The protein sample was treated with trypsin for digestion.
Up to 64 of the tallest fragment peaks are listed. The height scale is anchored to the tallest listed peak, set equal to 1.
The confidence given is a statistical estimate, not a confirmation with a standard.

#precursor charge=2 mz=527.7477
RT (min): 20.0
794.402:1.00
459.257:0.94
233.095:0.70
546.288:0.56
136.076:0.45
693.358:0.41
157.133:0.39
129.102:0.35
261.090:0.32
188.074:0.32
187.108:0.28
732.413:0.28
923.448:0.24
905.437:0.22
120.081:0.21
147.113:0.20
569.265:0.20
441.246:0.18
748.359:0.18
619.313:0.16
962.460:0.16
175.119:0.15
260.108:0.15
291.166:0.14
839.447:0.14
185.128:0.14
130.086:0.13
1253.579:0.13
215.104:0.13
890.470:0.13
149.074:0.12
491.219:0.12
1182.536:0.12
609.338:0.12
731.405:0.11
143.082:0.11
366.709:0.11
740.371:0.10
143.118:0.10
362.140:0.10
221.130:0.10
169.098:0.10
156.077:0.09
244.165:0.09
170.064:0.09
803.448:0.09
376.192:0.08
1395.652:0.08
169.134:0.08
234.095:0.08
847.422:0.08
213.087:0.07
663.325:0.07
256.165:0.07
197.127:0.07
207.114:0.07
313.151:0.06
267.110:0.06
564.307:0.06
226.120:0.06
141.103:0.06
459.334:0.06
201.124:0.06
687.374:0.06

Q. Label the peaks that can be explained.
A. y1 at 147.11, y3 at 291.17, y5 at 459.26, y6 at 546.29, y7 at 693.36, y8 at 794.40, y9 at 923.45, b2 at 261.09, b3 at 362.14, y1-18 at 129.10, y1-17 at 130.09, y5-18 at 441.25, y9-18 at 905.44, a2 at 233.10, int PA-28 at 141.10, int PA at 169.10, int PAG at 226.12, int SPAG at 313.15, immonium F at 120.08

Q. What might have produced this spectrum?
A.
* MQ[Deamidated]TFSPAGSK (confidence 99%)

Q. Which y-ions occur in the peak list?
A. y1, y3, y5, y6, y7, y8 and y9.

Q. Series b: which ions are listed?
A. b2 and b3.

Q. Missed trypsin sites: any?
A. Count: 0.

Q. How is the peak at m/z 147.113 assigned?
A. You are looking at y1 at m/z 147.113, which corresponds to the last residue (K), charge 1+.